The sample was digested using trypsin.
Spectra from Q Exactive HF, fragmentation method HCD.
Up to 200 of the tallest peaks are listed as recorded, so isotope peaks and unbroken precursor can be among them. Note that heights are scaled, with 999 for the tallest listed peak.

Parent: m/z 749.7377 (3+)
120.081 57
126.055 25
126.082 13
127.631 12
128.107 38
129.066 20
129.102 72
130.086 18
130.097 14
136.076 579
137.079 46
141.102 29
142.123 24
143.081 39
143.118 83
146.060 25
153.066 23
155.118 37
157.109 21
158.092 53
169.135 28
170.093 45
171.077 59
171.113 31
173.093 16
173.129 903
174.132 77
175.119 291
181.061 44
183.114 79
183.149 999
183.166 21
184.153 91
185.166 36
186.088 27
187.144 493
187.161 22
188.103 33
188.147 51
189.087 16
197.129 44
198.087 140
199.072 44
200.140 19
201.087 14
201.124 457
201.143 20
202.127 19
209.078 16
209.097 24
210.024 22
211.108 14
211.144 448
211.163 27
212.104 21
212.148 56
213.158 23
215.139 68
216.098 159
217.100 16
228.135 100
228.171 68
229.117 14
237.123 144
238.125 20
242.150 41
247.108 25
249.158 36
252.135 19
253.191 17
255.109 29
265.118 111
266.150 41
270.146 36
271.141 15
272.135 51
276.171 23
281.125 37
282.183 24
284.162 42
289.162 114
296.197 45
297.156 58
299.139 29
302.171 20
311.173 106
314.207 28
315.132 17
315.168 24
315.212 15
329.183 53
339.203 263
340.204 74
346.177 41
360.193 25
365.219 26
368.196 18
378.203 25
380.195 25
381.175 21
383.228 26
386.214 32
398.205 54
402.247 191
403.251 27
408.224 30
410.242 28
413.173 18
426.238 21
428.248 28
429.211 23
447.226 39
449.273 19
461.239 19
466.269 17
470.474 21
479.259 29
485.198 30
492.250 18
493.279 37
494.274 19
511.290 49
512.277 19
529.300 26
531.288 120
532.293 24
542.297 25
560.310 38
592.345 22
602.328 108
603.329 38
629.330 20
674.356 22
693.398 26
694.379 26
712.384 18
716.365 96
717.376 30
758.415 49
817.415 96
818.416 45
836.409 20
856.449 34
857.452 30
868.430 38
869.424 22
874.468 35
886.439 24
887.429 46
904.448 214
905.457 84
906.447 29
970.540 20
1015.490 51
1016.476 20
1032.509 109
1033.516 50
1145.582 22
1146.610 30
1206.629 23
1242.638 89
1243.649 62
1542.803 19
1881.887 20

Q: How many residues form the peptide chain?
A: 20 amino acid residues.

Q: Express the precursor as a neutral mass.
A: Mass (neutral) 2246.191 Da, computed as (m/z − 1.00728) × 3.

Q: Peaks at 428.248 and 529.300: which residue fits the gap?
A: A gap of 101.052 fits threonine (T), residue mass 101.048.

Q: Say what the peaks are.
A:
136.076 → immonium Y
137.079 → immonium Y iso1
157.109 → y1-H2O
158.092 → y1-NH3
171.077 → internal-ST-H2O
173.093 → internal-AE-CO
173.129 → a2
174.132 → a2 iso1
175.119 → y1
183.114 → b2-H2O
183.149 → internal-LP-CO
184.153 → internal-LP-CO iso1
185.166 → internal-VI-CO
186.088 → internal-NA
188.103 → internal-NT-CO
189.087 → internal-ST
198.087 → internal-NT-H2O
200.140 → internal-IN-CO
201.087 → internal-AE
201.124 → b2
202.127 → b2 iso1
211.144 → internal-LP
212.148 → internal-LP iso1
213.158 → internal-VI
216.098 → internal-NT
217.100 → internal-NT iso1
228.135 → internal-IN
237.123 → internal-TY-CO
238.125 → internal-TY-CO iso1
242.150 → internal-IQ
247.108 → internal-TY-H2O
265.118 → internal-TY
266.150 → y4++
272.135 → y2-NH3
284.162 → internal-TVT-H2O
289.162 → y2
296.197 → b3-H2O
297.156 → internal-NTV-H2O
302.171 → internal-TVT
311.173 → internal-INT-H2O
314.207 → b3
315.132 → internal-NAE
315.168 → internal-NTV
329.183 → internal-INT
339.203 → internal-PIQ
340.204 → internal-PIQ iso1
360.193 → internal-TYL-H2O
378.203 → internal-TYL
402.247 → y3
403.251 → y3 iso1
410.242 → b4-H2O
426.238 → internal-PIQS
428.248 → b4
511.290 → b5-H2O
512.277 → b5-NH3
529.300 → b5
531.288 → y4
532.293 → y4 iso1
602.328 → y5
603.329 → y5 iso1
712.384 → b7-NH3
716.365 → y6
817.415 → y7
818.416 → y7 iso1
874.468 → b8-H2O
886.439 → y8-H2O
887.429 → y8-NH3
904.448 → y8
905.457 → y8 iso1
1015.490 → y9-NH3
1032.509 → y9
1033.516 → y9 iso1
1145.582 → y10
1242.638 → y11
1243.649 → y11 iso1

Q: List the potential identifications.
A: TVINTVTYLPIQSTNAELNR
Assignment confidence: confident, 99%

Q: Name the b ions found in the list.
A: b2, b3, b4 and b5.